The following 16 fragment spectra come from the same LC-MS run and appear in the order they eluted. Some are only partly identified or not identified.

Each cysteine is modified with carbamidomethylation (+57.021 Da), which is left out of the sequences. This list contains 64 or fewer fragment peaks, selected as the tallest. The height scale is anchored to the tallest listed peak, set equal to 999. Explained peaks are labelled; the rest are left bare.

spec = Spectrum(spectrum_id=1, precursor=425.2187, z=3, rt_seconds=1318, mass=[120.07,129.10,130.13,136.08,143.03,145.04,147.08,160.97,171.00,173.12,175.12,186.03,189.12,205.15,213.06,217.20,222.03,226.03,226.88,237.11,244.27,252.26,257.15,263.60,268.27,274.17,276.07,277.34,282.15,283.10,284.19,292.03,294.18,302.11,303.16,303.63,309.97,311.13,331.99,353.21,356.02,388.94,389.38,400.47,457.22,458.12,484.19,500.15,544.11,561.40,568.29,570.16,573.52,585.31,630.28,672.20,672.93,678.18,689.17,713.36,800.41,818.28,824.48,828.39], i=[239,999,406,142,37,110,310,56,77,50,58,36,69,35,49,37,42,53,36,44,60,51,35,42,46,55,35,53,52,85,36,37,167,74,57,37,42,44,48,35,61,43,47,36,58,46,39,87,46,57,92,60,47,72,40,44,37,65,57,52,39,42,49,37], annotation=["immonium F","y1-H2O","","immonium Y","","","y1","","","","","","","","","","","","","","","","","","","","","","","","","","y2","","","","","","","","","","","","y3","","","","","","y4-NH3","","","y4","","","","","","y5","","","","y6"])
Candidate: KTSEN[Deamidated]KQYFK - 0.95
Modifications: deamidation on N5
Calculated monoisotopic mass: 1272.6350 Da
Bond coverage: 6 of 9

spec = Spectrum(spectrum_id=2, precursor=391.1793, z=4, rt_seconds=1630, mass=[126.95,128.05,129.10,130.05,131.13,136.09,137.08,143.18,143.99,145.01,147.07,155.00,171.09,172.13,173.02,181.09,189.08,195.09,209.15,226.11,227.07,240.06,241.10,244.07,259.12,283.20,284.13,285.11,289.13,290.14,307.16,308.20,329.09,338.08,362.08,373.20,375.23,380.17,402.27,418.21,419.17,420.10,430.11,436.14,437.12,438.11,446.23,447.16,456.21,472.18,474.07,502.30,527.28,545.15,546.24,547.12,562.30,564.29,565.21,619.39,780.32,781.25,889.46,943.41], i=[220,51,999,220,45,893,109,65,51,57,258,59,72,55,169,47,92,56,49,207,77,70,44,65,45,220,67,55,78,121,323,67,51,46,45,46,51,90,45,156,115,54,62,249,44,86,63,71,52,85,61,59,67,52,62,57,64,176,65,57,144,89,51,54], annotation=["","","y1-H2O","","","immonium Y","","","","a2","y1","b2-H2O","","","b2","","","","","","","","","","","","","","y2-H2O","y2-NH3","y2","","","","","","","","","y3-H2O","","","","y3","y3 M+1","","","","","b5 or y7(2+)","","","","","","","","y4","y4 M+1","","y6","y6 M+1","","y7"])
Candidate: GN[Deamidated]GNKFYSEKECK - 0.60 / GNGN[Deamidated]KFYSEKECK - 0.25
Same sequence; the site is what is uncertain.

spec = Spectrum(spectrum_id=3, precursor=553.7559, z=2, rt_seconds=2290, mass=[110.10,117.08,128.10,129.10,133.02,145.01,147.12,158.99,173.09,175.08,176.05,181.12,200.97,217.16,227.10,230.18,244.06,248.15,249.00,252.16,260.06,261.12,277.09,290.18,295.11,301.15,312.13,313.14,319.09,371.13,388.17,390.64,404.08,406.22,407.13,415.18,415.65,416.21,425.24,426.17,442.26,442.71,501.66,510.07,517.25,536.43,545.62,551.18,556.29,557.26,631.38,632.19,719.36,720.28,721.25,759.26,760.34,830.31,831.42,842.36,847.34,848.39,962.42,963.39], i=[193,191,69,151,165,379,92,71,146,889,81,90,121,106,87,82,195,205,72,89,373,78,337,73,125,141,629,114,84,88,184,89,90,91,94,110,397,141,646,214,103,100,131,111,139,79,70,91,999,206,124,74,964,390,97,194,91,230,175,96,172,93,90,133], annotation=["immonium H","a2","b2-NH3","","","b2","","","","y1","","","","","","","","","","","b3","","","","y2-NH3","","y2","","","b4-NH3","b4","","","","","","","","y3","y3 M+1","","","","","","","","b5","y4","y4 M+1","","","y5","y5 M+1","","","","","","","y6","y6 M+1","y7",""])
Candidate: SGN[Deamidated]QYMLHR - 0.95
Modifications: deamidation on N3
Calculated monoisotopic mass: 1105.4975 Da
Bond coverage: 7 of 8

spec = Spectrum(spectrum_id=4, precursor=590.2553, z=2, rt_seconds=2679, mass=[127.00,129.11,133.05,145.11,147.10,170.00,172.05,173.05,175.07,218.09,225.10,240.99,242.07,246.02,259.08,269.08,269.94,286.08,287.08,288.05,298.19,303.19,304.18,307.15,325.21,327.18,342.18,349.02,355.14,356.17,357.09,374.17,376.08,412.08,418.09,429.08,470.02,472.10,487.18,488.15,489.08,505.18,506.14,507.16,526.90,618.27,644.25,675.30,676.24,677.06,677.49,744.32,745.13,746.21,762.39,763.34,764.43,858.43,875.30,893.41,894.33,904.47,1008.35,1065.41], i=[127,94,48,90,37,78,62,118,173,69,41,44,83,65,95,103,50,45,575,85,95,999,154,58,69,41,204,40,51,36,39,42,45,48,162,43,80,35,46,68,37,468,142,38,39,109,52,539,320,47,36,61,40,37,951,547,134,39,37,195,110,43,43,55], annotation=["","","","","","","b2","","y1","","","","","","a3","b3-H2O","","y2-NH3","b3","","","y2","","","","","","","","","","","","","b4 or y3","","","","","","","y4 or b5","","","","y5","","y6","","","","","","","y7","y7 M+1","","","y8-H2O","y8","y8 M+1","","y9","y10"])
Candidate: NGN[Deamidated]MSGISDQR - 0.60 / N[Deamidated]GNMSGISDQR - 0.35
Same sequence; the site is what is uncertain.

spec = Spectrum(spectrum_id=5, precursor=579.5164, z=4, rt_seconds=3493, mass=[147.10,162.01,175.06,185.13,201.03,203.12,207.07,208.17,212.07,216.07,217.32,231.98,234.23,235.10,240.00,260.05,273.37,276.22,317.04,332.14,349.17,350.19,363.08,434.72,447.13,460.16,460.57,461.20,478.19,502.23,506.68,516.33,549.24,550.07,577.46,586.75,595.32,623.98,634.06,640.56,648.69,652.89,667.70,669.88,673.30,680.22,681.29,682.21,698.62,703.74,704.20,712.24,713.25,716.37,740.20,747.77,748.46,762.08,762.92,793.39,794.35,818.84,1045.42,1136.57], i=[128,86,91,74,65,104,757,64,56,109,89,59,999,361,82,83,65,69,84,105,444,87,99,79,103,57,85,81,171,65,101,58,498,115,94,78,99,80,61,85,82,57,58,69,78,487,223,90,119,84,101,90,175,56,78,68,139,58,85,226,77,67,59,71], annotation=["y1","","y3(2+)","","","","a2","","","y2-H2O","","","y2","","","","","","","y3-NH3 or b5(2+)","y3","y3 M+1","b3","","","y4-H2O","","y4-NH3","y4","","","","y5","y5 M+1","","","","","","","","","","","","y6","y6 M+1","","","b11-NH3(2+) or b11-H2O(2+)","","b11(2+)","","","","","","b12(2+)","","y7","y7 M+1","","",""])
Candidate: SFQYHSKEQQCVIMAEN[Deamidated]SK - 0.99
Modifications: deamidation on N17
Calculated monoisotopic mass: 2314.0358 Da
Bond coverage: 9 of 18

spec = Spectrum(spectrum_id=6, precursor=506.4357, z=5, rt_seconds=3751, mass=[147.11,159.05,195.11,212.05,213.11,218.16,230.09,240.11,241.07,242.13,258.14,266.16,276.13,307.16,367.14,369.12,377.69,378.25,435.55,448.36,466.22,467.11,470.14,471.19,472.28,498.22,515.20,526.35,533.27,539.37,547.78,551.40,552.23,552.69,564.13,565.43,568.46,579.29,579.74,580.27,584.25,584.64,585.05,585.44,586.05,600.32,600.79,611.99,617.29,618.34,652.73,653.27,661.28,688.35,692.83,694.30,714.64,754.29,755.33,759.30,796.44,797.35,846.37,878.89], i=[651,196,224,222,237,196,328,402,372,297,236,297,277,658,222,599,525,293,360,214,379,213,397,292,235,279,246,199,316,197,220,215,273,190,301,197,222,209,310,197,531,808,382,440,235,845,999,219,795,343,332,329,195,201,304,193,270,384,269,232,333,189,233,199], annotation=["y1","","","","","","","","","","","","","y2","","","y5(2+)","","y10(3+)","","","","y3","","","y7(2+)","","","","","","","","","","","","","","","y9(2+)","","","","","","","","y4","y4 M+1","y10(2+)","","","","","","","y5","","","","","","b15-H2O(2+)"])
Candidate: IQEQFKN[Deamidated]GM[Oxidation]MHGDKIHFYCK - 0.85
Modifications: deamidation on N7 and oxidation on M9
Calculated monoisotopic mass: 2527.1447 Da
Bond coverage: 8 of 19

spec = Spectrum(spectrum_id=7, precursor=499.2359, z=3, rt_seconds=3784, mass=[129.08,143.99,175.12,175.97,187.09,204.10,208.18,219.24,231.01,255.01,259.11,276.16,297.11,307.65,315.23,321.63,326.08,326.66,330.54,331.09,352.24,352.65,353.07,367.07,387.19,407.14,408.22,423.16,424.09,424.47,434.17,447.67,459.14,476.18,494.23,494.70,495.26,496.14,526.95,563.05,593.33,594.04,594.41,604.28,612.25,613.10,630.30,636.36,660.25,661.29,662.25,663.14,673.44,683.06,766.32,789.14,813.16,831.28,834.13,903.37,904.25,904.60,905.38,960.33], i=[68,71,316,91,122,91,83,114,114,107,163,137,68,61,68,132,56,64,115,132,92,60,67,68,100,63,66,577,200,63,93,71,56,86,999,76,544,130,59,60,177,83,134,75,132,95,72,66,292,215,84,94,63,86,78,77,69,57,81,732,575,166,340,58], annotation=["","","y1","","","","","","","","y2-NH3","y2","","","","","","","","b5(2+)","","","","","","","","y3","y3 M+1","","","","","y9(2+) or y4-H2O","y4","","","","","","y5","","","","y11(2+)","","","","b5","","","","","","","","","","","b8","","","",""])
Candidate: CLRDN[Deamidated]AGDVAFTR - 0.95
Modifications: deamidation on N5
Calculated monoisotopic mass: 1494.6885 Da
Bond coverage: 7 of 12

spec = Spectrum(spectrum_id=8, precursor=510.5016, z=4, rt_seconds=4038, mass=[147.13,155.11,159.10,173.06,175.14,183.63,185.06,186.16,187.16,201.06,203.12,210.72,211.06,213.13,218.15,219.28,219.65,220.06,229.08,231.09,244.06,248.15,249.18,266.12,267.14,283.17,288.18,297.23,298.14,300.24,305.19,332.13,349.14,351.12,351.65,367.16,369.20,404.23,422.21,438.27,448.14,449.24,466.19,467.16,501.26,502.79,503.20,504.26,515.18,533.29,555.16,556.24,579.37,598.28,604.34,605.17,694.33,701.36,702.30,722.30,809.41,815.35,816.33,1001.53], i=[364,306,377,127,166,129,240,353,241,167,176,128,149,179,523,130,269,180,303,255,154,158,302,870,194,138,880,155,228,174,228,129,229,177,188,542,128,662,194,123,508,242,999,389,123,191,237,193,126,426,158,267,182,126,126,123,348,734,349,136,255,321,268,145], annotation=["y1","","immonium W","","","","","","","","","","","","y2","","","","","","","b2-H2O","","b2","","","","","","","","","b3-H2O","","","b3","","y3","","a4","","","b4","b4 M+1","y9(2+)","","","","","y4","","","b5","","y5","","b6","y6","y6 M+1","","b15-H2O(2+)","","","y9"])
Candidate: HQTVLDNTEGKN[Deamidated]PAEWAK - 0.70 / HQTVLDN[Deamidated]TEGKNPAEWAK - 0.25
Same sequence; the site is what is uncertain.

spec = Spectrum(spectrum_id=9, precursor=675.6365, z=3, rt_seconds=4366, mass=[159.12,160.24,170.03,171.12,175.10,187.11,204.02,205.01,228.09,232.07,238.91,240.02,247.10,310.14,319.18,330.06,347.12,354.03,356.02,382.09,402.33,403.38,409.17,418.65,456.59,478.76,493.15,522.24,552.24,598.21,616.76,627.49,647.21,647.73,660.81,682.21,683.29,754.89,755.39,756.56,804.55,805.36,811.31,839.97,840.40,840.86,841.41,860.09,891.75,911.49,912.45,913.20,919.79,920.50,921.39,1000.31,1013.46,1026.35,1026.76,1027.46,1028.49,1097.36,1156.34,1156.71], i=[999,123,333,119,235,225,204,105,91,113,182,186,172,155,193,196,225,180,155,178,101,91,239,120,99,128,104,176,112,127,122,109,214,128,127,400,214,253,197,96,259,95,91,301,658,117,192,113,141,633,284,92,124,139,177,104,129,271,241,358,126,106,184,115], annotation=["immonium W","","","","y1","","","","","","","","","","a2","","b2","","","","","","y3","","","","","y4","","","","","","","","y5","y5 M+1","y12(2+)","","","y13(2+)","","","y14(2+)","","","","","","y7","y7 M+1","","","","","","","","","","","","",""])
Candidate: WCAVSEHEN[Deamidated]TKCISFR - 0.90
Modifications: deamidation on N9
Calculated monoisotopic mass: 2023.8880 Da
Bond coverage: 8 of 15

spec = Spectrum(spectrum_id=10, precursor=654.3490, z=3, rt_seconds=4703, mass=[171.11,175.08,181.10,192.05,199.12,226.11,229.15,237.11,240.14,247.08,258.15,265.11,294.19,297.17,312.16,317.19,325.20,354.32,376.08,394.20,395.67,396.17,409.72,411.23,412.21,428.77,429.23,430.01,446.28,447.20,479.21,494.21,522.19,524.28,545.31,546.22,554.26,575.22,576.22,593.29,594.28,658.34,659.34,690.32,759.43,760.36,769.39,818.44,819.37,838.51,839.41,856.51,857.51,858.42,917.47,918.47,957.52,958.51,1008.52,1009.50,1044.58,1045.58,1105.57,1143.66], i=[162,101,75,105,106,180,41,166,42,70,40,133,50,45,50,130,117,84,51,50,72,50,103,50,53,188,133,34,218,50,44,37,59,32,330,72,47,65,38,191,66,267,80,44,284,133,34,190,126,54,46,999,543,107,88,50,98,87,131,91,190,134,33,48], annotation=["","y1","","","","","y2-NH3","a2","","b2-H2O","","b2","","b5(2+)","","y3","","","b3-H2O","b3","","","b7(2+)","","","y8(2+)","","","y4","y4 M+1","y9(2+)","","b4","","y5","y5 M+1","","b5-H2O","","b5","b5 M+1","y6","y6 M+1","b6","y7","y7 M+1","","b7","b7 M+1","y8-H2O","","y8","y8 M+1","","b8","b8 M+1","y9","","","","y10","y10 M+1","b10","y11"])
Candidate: YTQ[Deamidated]KAPQVSTPTLVEAAR - 0.99
Modifications: deamidation on Q3
Calculated monoisotopic mass: 1960.0266 Da
Bond coverage: 15 of 17

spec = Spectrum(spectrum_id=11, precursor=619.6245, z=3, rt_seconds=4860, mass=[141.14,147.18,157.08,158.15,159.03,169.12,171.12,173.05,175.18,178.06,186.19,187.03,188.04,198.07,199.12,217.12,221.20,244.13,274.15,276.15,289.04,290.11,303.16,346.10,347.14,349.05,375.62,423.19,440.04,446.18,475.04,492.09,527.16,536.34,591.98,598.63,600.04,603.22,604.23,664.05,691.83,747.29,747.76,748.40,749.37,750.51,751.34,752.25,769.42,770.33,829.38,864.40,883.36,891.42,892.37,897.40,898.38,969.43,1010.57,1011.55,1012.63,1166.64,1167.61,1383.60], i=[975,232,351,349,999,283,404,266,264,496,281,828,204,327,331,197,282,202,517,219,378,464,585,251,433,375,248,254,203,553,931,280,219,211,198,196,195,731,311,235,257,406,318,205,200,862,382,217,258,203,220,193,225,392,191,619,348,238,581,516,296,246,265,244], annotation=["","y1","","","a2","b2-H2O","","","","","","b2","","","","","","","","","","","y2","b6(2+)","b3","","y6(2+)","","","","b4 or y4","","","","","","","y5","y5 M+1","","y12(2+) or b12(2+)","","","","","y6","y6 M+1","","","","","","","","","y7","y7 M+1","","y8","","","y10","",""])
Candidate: GECQSEGVLFFQGN[Deamidated]RK - 0.98
Modifications: deamidation on N14
Calculated monoisotopic mass: 1855.8523 Da
Bond coverage: 9 of 15

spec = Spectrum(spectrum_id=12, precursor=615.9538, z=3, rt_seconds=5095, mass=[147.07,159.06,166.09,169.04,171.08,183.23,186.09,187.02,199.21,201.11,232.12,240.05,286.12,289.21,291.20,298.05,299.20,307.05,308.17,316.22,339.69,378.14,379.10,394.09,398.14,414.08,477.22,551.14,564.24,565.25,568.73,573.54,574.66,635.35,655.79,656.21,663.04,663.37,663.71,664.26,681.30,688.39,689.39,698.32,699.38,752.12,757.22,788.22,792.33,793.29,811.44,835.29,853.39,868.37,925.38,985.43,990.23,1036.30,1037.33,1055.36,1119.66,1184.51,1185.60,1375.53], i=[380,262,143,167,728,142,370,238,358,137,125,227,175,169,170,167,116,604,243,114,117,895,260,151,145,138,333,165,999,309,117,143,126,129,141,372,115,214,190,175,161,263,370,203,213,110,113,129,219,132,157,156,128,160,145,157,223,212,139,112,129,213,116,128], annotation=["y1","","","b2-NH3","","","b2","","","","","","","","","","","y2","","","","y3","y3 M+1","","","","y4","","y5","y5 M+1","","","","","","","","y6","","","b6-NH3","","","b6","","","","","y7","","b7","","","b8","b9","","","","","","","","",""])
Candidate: ANLM[Oxidation]HN[Deamidated]LGGEEVSVACK - 0.95
Modifications: oxidation on M4 and deamidation on N6
Calculated monoisotopic mass: 1844.8397 Da
Bond coverage: 12 of 16

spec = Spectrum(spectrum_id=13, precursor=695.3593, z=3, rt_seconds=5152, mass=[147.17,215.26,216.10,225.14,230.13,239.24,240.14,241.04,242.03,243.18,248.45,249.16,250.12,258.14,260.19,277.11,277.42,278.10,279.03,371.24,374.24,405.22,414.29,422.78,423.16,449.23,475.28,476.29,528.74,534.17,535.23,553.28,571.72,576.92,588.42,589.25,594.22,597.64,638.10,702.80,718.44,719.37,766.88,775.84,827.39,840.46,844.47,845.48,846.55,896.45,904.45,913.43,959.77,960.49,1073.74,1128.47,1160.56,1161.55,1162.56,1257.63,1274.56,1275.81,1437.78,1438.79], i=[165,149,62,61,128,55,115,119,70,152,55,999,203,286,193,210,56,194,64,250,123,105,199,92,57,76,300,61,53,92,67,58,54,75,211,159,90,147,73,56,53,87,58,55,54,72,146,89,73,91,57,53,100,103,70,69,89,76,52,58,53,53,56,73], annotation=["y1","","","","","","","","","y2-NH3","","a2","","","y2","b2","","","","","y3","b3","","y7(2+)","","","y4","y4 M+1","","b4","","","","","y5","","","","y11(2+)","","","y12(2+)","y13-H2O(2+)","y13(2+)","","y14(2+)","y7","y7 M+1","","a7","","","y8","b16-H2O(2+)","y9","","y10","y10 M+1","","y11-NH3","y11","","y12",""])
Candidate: YLQEIYNSNN[Deamidated]QKITNLK - 0.85 / YLQEIYNSNNQ[Deamidated]KITNLK - 0.05 / YLQEIYNSN[Deamidated]NQKITNLK - 0.05
Same sequence; the site is what is uncertain.
Modifications: deamidation on N10
Calculated monoisotopic mass: 2083.0586 Da
Bond coverage: 14 of 16

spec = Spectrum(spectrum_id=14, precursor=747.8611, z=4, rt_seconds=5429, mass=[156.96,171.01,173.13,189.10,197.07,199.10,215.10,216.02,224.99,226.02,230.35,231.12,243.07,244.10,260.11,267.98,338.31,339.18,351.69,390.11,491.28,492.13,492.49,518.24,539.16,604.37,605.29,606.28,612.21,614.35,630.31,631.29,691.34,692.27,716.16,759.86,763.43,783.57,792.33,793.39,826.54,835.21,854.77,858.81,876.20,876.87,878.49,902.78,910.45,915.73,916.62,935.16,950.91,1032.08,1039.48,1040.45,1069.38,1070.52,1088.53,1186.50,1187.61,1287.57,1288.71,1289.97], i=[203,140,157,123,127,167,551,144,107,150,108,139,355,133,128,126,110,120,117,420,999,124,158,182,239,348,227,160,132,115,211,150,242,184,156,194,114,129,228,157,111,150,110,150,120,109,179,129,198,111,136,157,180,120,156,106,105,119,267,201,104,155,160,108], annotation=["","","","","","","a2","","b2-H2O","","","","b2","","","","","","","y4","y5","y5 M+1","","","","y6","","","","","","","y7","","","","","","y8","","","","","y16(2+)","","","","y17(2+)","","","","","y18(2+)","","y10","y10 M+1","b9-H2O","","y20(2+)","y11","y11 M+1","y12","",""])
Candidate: ELLANRDDCPSTVTKTFSCTSITASGR picked at isotope +1 - 0.98
Modifications: only the fixed ones
Calculated monoisotopic mass: 2986.4124 Da
Bond coverage: 13 of 26

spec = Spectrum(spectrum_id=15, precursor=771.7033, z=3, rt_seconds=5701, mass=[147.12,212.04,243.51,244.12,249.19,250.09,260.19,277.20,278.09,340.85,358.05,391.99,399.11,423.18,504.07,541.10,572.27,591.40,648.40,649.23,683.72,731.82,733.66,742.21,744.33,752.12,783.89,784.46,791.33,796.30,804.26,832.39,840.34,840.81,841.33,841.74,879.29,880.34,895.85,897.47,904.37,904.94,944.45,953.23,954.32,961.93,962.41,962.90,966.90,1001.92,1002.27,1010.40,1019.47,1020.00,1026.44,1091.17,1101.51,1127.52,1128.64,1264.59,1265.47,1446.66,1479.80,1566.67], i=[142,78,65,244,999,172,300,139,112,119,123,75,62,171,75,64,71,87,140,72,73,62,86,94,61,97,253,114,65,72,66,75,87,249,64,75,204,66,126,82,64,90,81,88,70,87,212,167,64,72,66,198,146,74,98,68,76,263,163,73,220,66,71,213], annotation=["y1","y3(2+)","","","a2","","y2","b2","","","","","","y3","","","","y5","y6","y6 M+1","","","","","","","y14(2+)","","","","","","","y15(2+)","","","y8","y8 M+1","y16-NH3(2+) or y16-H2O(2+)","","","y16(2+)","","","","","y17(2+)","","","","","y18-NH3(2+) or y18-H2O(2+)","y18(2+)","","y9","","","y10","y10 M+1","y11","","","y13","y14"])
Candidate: LYNN[Deamidated]QISNTHTFCAGPAYLK - 0.45 / LYN[Deamidated]NQISNTHTFCAGPAYLK - 0.35 / LYNNQ[Deamidated]ISNTHTFCAGPAYLK - 0.10
Same sequence; the site is what is uncertain.

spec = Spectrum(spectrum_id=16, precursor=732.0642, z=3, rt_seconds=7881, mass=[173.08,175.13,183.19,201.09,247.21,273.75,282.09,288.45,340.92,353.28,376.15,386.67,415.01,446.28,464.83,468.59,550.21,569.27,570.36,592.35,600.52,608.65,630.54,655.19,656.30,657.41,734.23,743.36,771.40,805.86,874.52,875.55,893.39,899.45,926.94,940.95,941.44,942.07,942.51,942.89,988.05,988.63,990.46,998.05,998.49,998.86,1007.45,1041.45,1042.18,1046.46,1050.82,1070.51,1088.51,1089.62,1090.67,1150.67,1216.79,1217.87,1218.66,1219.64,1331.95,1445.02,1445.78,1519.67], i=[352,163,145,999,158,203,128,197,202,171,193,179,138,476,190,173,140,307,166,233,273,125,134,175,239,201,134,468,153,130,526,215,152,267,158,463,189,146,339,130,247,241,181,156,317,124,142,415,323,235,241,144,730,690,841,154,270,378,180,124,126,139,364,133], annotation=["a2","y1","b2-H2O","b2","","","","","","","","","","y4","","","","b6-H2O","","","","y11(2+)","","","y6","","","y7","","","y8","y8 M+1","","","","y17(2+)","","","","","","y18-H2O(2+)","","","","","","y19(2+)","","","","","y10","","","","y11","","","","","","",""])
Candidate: LSISGEYN[Deamidated]LKTLMSPLGITR - 0.90
Modifications: deamidation on N8
Calculated monoisotopic mass: 2193.1715 Da
Bond coverage: 10 of 19

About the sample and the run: Organism: Mus musculus. Digest: trypsin. Expect fragment mass errors of up to 0.5 m/z.